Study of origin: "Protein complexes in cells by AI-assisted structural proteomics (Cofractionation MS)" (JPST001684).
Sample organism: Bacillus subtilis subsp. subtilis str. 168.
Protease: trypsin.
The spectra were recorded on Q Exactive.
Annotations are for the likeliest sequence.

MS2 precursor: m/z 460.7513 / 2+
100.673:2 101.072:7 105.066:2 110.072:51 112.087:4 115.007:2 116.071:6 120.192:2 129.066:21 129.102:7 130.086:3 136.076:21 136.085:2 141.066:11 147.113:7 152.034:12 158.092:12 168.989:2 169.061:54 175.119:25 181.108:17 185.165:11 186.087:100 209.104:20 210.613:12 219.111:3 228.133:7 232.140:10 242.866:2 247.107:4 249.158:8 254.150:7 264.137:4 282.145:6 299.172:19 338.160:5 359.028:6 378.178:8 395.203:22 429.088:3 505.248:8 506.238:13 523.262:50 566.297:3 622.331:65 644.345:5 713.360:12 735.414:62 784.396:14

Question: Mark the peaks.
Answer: 101.07 = imm(Q), 112.09 = imm(R-NH3), 136.08 = imm(Y), 158.09 = a2, 169.06 = b2-NH3, 175.12 = y1, 186.09 = b2, 228.13 = int(VQ), 232.14 = y2, 282.15 = b3-NH3, 299.17 = b3, 378.18 = y3-NH3, 395.20 = y3, 505.25 = y4-H2O, 506.24 = y4-NH3, 523.26 = y4, 622.33 = y5, 735.41 = y6

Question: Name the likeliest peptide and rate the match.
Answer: GQLVQYGR
ID confidence: 0.99
Next best: none close

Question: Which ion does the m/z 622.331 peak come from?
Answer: The peak at m/z 622.331 is the ion y5, which here means the last 5 residues (VQYGR), charge 1+.

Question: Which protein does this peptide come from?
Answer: DNA-directed RNA polymerase subunit beta (rpoB, P37870), residues 3 to 10.